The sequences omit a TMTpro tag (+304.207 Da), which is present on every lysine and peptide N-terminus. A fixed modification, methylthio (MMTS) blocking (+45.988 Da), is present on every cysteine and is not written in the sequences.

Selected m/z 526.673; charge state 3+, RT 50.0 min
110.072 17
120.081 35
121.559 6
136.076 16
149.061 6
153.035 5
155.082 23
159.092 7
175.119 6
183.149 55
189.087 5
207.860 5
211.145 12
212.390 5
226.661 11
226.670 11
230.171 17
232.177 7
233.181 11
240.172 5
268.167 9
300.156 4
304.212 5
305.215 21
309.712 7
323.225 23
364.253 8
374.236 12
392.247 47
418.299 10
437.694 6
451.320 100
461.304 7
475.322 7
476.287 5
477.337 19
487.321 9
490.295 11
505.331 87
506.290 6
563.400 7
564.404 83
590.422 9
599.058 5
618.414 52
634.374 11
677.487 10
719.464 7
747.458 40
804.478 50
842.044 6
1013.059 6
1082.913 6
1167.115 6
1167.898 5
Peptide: SIIEGPIIK
Conf.: very strong, 99%
Modified residues: only the fixed ones; Formula: C61[13C]14H130N12[15N]4O19; Calculated monoisotopic mass: 1577.0049 Da; Explained intensity: 66%; Cleavages seen: 8 of 8; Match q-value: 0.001; Protein: Structural maintenance of chromosomes flexible hinge domain-containing protein 1 (SMCHD1, A6NHR9); Position in protein: 1350-1358; Protein's organism: Homo sapiens; Order not shown by the fragments: none
Explained peaks: internal GP 155.082, internal PI-28 183.149, internal PI 211.145, internal GPI 268.167, internal IEG 300.156, tag ion 305.215, a1 364.253, b1 392.247, y1 451.320, a2 477.337, b2-18 487.321, b2 505.331, y2 564.404, a3 590.422, b3 618.414, y3 677.487, a4 719.464, b4 747.458, b5 804.478

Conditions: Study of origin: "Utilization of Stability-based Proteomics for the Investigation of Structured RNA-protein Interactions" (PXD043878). Origin (species): Homo sapiens. The peptides result from digestion with trypsin. Acquired on Orbitrap Exploris 480 with HCD.